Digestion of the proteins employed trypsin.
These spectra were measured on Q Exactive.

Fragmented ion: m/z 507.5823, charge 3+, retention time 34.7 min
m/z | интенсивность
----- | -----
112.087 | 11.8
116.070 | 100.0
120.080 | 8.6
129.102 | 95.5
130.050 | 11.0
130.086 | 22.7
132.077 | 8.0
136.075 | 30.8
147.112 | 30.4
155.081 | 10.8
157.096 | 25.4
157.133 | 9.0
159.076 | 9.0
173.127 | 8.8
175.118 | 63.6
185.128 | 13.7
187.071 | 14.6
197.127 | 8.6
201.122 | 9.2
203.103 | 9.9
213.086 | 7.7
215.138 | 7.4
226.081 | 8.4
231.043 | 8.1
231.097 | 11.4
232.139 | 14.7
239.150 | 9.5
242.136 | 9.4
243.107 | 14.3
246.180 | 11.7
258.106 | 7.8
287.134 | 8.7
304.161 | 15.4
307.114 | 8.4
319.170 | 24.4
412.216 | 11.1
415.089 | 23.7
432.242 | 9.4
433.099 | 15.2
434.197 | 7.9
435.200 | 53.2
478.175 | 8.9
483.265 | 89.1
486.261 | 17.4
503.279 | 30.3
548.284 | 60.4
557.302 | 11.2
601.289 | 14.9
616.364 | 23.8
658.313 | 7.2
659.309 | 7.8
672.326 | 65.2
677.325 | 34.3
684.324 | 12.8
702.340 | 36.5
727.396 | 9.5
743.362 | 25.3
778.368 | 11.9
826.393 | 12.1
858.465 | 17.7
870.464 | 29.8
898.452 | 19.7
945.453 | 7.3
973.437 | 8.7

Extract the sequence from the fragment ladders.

Neutral mass 1519.725 Da (precursor m/z 507.5823, 3+).

y ions: C-terminus first, starting mass water plus a proton (19.018):
y1 175.118: +156.100 = R
y2 304.161: +129.043 = E
y3 435.200: +131.039 = M
y4 548.284: +113.084 = L/I
y5 677.325: +129.041 = E
y6 778.368: +101.043 = T
From the last y ion to the whole peptide (MH+): 742.36 = a gap that this step does not resolve

b series, N-terminal end first, starting from the mass of a proton (1.007):
b(n) 486.261: +485.254 = a gap that this step does not resolve
b(n) 557.302: +71.041 = A
b(n) 672.326: +115.024 = D
b(n) 743.362: +71.036 = A

Sequence with mass gaps: (485.254 Da)ADATELMER. L = Leu or Ile.

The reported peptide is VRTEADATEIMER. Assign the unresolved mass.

485.254 Da is VRTE, whose residues add up to 485.260.
Its calculated mass is 1519.730 Da, and the precursor gives 1519.725.

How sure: 99%
Ions assigned:
  112.087 R-NH3 immonium
  120.080 b2-NH3²⁺
  175.118 y1
  239.150 b2-NH3
  258.106 int(ADA)
  287.134 y2-NH3
  304.161 y2
  435.200 y3
  486.261 b4
  548.284 y4
  557.302 b5
  659.309 y5-H2O
  672.326 b6
  677.325 y5
  743.362 b7
  778.368 y6
  826.393 b8-H2O
Probable co-eluting peptide: GVNQLADAVK (2+), giving y1 147.112, b2 157.096, y2 246.180, y4 432.242, y5 503.279, y6 616.364, y8 858.465